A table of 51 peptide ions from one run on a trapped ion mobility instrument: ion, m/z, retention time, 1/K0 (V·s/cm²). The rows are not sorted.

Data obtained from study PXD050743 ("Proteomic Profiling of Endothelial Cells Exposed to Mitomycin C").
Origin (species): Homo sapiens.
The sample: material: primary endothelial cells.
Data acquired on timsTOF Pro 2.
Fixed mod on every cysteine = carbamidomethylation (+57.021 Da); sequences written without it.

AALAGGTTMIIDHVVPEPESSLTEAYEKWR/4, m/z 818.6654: 54.4 min, 1/K0 1.069
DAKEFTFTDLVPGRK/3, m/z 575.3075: 39.8 min, 1/K0 0.842
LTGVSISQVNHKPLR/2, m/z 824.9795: 18.6 min, 1/K0 1.100
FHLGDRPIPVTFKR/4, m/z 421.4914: 28.9 min, 1/K0 0.750
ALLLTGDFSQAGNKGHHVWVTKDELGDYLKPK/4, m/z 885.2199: 42.8 min, 1/K0 1.090
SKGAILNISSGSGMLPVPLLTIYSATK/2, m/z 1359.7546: 61.3 min, 1/K0 1.431
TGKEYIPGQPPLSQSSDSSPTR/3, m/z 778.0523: 21.1 min, 1/K0 0.929
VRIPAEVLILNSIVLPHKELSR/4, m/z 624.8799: 56.2 min, 1/K0 0.876
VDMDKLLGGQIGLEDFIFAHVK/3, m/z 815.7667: 61.2 min, 1/K0 1.029
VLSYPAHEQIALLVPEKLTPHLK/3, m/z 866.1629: 47.5 min, 1/K0 1.116
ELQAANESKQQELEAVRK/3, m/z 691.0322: 12.5 min, 1/K0 0.930
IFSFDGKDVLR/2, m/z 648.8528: 36.8 min, 1/K0 0.988
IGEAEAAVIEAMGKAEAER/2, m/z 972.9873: 44.6 min, 1/K0 1.268
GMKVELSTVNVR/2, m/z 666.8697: 24.2 min, 1/K0 0.965
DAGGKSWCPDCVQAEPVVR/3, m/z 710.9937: 26.3 min, 1/K0 0.872
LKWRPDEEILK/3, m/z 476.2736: 26.4 min, 1/K0 0.751
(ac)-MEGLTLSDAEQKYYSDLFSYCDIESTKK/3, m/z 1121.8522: 58.2 min, 1/K0 1.217
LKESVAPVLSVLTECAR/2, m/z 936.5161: 49.2 min, 1/K0 1.114
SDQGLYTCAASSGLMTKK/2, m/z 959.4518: 23.3 min, 1/K0 1.201
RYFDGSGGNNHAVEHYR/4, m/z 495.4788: 9.7 min, 1/K0 0.790
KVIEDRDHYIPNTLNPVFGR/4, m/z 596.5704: 32.9 min, 1/K0 0.910
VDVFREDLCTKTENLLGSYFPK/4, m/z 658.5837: 53.8 min, 1/K0 0.863
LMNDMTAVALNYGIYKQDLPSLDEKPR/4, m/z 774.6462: 51.6 min, 1/K0 0.993
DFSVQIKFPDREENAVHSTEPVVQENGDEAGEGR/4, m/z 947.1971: 36.4 min, 1/K0 0.959
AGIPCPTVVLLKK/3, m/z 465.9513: 37.5 min, 1/K0 0.738
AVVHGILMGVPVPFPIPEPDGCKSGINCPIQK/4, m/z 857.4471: 58.6 min, 1/K0 1.058
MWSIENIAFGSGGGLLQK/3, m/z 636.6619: 59.6 min, 1/K0 0.906
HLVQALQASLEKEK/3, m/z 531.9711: 25.6 min, 1/K0 0.823
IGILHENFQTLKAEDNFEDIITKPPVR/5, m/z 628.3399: 50.5 min, 1/K0 0.926
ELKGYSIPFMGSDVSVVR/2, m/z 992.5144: 49.5 min, 1/K0 1.136
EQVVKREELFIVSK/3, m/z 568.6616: 25.1 min, 1/K0 0.839
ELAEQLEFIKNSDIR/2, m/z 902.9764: 40.0 min, 1/K0 1.160
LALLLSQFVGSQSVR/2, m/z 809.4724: 57.0 min, 1/K0 1.100
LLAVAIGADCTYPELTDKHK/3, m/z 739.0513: 37.3 min, 1/K0 0.932
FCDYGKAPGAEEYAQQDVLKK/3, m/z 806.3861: 22.7 min, 1/K0 1.017
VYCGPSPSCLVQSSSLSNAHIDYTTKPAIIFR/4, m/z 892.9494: 49.9 min, 1/K0 1.050
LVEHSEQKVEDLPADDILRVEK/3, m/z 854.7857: 31.1 min, 1/K0 1.043
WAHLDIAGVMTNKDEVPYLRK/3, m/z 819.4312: 43.6 min, 1/K0 1.010
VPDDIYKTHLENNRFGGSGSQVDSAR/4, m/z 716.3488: 21.0 min, 1/K0 0.909
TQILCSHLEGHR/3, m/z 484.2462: 12.8 min, 1/K0 0.756
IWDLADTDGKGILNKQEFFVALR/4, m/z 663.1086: 55.8 min, 1/K0 0.897
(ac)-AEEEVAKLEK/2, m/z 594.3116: 23.6 min, 1/K0 0.897
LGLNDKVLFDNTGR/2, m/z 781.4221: 34.2 min, 1/K0 1.019
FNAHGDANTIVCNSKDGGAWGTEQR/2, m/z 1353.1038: 19.9 min, 1/K0 1.237
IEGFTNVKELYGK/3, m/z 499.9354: 29.8 min, 1/K0 0.755
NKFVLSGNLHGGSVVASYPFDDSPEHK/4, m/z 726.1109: 36.1 min, 1/K0 0.994
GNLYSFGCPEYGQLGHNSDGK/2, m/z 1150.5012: 31.4 min, 1/K0 1.187
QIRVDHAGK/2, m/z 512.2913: 6.1 min, 1/K0 0.843
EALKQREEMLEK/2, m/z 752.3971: 10.7 min, 1/K0 1.007
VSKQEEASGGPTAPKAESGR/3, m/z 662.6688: 6.8 min, 1/K0 0.902
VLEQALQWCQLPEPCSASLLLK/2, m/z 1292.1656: 59.0 min, 1/K0 1.311